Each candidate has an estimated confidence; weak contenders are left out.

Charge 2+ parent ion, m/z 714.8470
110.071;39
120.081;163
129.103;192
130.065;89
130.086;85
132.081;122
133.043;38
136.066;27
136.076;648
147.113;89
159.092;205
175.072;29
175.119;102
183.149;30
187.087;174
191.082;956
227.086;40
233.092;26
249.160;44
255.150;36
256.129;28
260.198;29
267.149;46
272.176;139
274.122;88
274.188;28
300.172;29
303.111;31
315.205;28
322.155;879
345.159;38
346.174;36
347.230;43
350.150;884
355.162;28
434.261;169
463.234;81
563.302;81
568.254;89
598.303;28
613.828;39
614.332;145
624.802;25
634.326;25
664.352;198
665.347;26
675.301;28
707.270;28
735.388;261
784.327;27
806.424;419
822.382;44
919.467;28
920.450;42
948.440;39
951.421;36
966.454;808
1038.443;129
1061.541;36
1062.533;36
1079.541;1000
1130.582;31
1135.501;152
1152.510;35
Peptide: YWLC[Carbamidomethyl]AATESSIK
Reliability: 0.99
Modified residues: carbamidomethylation on C4; Precursor mass error: +2.8 ppm; Cleavages seen: 10 of 11
Matched peaks: y1 at 147.11, y2 at 260.20, y3 at 347.23, y4 at 434.26, y5 at 563.30, y6 at 664.35, y7 at 735.39, y8 at 806.42, y9 at 966.45, y10 at 1079.54, b2 at 350.15, b3 at 463.23, y1-H2O at 129.10, y1-NH3 at 130.09, y9-H2O at 948.44, y11-NH3++ at 624.80, a2 at 322.16, int(SS) at 175.07, int(WL-CO) at 272.18, int(LC[Carbamidomethyl]) at 274.12, int(WL) at 300.17, int(C[Carbamidomethyl]AA) at 303.11, int(LC[Carbamidomethyl]A) at 345.16, imm(C(cam)) at 133.04, imm(Y) at 136.08, imm(W) at 159.09

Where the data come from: Species sampled: Solanum lycopersicum. Sample conditions: strain: Micro-Tom; material: stamens from 10 mm floral buds. The proteins underwent trypsin digestion. Spectra were acquired on Q Exactive.